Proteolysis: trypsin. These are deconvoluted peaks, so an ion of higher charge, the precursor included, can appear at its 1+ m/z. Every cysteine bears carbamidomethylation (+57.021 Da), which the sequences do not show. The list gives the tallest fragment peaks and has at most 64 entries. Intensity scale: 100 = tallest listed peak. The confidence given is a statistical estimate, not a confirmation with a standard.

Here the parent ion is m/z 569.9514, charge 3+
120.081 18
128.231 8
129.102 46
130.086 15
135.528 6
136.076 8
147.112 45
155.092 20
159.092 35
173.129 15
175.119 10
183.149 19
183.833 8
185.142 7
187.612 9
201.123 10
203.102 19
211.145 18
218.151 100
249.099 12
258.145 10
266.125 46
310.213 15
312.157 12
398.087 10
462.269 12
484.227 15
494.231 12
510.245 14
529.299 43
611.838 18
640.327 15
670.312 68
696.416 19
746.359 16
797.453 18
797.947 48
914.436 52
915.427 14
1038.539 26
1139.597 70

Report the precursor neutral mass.
The neutral mass is 1706.832 Da, from (m/z − 1.00728) × 3.

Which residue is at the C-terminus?
The residue is lysine (K).

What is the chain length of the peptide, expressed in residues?
14 residues long.

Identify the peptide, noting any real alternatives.
HQFAWPFHQPVDAK (high, 99%)

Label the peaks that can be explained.
* 218.151 = y2
* 670.312 = b5
* 914.436 = b7
* 266.125 = b2
* 129.102 = y1-H2O
* 147.112 = y1
* 529.299 = y5
* 159.092 = imm. W
* 1038.539 = y9
* 120.081 = imm. F
* 640.327 = y6-NH3
* 130.086 = y1-NH3
* 484.227 = b4
* 510.245 = int. PFHQ
* 249.099 = b2-NH3
* 312.157 = int. PVD
* 201.123 = y2-NH3

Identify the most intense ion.
mz=218.151; ion=y2; description=the last 2 residues (AK), charge 1+

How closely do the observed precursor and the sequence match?
Calculation gives m/z 569.9512, hence an error of +0.4 ppm.

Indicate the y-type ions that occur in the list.
y1, y2, y5 and y9.